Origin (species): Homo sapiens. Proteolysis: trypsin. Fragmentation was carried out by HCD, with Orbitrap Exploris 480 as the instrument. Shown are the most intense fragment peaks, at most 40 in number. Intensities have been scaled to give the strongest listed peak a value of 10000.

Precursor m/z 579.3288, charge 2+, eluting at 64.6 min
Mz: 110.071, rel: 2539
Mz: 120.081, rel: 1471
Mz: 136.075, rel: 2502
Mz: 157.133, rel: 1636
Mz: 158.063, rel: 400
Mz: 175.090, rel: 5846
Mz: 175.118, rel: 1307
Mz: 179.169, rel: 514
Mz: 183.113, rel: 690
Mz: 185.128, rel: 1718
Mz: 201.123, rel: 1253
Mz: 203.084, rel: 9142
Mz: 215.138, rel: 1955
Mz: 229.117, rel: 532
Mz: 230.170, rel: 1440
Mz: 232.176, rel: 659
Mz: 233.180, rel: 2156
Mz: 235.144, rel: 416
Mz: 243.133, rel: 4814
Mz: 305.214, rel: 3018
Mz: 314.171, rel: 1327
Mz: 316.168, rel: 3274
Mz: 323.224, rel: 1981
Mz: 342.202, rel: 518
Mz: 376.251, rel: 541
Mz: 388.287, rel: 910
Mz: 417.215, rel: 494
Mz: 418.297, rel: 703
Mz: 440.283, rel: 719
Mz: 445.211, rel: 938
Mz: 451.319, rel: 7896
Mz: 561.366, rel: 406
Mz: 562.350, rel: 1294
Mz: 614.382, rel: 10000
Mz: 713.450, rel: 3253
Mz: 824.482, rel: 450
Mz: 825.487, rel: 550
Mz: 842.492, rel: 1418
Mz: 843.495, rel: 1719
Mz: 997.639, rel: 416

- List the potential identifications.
  MALEVYK[TMTpro] [99%]

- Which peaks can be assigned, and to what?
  {"y1+ +K[TMTpro]": 451.319, "y2+ +Y": 614.382, "y3+ +V": 713.450, "y4+ +E": 842.492, "b2+ +MA": 203.084, "b3+ +L": 316.168, "b4+ +E": 445.211, "y4-H2O+": 824.482, "a2+": 175.090, "a4+": 417.215, "internal-AL-CO": 157.133, "internal-AL": 185.128, "internal-EV-CO": 201.123, "internal-LE-CO": 215.138, "internal-EV": 229.117, "internal-LE": 243.133, "internal-ALE": 314.171, "internal-LEV": 342.202, "Imm-Y": 136.075, "whole tag": 305.214}

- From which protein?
  C4b-binding protein alpha chain (C4BPA, P04003), residues 567 to 573.

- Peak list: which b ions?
  b2, b3 and b4.

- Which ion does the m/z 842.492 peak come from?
  At m/z 842.492: y4+, corresponding to the last 4 residues (EVYK), charge 1+.